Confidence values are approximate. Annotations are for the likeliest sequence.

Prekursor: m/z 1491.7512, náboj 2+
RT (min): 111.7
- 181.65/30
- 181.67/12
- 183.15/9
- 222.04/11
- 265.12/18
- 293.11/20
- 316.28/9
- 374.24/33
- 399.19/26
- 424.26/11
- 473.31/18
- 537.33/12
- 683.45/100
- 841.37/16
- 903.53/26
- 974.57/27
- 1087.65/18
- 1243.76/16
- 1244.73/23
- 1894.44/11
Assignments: 374.24 -> y3, 473.31 -> y4, 683.45 -> y6, 903.53 -> y8, 974.57 -> y9, 1087.65 -> y10, 293.11 -> b2, 265.12 -> a2, 399.19 -> int(PSVD), 424.26 -> int(PLVN)
Suggested sequence: EYIPSVDAGAQDAMQYGVLAGYPLVNLK
Match confidence: 90%
Error: +1.1 ppm
Intensity explained: 67%
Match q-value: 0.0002
Protein's organism: Mycobacterium tuberculosis
Neutral mass: 2981.488 Da

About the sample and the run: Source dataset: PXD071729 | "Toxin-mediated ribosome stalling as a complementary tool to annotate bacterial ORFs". Source organism: Mycobacterium tuberculosis H37Rv. Proteins were cut into peptides with trypsin. The measurements were made on Orbitrap Eclipse.